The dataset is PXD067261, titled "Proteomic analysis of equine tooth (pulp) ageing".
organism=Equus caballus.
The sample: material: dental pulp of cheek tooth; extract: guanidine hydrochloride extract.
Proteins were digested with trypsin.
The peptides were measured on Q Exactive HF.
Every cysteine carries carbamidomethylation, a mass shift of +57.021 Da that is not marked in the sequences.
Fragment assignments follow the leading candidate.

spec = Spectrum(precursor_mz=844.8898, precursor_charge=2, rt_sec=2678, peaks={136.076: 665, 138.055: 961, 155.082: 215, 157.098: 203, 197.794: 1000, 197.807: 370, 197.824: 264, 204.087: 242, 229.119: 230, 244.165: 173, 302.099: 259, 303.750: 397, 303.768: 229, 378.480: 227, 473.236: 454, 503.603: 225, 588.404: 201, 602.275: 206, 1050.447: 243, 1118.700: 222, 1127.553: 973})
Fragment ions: 229.119: b2+; 302.099: internal DAD; 473.236: y5+; 602.275: y6+; 1127.553: y11+
Ranked matches:
1. LDADM[Oxidation]PDVTLEGPDGK 0.90
PTMs: oxidation on M5; Molecular formula: C70H113N17O29S; Precursor mass error: +2.3 ppm; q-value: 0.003; Source protein: AHNAK nucleoprotein (AHNAK, A0A3Q2HJF2); Protein positions: 2347-2362; Species: Equus caballus; Order not fixed by the main ion series: L1-D2, A3-M5, P6-L10, G12-K16